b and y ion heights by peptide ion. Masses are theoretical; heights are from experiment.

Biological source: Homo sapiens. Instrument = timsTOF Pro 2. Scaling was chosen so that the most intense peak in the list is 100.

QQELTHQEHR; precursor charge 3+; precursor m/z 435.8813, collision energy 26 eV
(312.178 63) y2
(353.673 49) y5^2
(386.167 4) b3
(404.196 37) y6^2
(441.220 36) y3
(460.738 26) y7^2
(497.733 19) b8^2
(525.260 56) y8^2
(569.279 100) y4
(589.289 19) y9^2
(706.338 9) y5
(807.386 42) y6

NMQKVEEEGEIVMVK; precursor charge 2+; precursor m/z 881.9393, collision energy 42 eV
(374.149 100) b3
(377.222 11) y3
(502.244 27) b4
(601.313 49) b5
(775.438 14) y7
(988.440 52) b8
(1162.566 54) y10
(1174.505 11) b10
(1261.634 84) y11
(1386.657 23) b12

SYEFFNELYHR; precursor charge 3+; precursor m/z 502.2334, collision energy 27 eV
(312.178 31) y2
(475.241 14) y3
(489.743 73) y7^2
(588.325 100) y4
(717.368 43) y5
(831.411 39) y6
(978.479 57) y7